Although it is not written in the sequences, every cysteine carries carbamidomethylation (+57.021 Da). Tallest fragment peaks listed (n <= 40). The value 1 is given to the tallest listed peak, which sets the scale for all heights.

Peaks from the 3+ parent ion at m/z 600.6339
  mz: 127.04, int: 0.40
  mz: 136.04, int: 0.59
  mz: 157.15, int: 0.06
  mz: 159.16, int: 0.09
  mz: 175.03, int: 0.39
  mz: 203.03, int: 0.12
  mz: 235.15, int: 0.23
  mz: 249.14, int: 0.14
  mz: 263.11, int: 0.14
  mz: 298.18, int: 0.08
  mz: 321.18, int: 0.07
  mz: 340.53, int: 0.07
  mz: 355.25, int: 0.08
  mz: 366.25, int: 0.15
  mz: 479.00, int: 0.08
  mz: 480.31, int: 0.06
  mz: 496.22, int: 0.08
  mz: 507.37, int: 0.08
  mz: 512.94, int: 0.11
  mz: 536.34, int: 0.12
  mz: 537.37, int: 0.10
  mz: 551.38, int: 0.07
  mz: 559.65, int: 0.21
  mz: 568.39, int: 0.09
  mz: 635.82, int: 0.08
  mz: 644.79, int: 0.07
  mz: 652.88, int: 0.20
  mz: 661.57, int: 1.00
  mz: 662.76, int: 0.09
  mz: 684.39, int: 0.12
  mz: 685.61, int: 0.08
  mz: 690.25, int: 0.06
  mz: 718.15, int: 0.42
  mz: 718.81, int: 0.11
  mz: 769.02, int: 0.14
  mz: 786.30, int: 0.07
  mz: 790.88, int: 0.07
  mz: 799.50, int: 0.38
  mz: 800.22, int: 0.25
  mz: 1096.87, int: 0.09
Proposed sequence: AMYLWQNNKDTLFR
Chance of being right: 0.90
Modified residues: none; Chemical formula: C82H122N22O22S; Monoisotopic mass: 1798.8825 Da; Error: -1.4 ppm; Bonds covered: 6 of 13; Residues the ladder does not order: A1-M2, Q6-D10, T11-F13
Matched peaks: 661.57 y10++; 136.04 imm Y; 718.15 y11++; 175.03 y1+; 799.50 y12++; 559.65 y9-H2O++ or y9-NH3++; 366.25 b3+; 536.34 y4+; 203.03 b2+; 159.16 imm W; 568.39 y9++; 479.00 b4+ or y11+++; 157.15 y1-H2O+

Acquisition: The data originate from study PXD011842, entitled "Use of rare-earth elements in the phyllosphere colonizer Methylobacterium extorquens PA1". Sample: Methylorubrum extorquens PA1. Experimental condition: strain: PA1; material: bacterial cells. Cleavage enzyme: trypsin. For these measurements the instrument was Orbitrap Fusion and fragmentation was done by HCD. Fragment masses are of low resolution, good to about 0.5 m/z.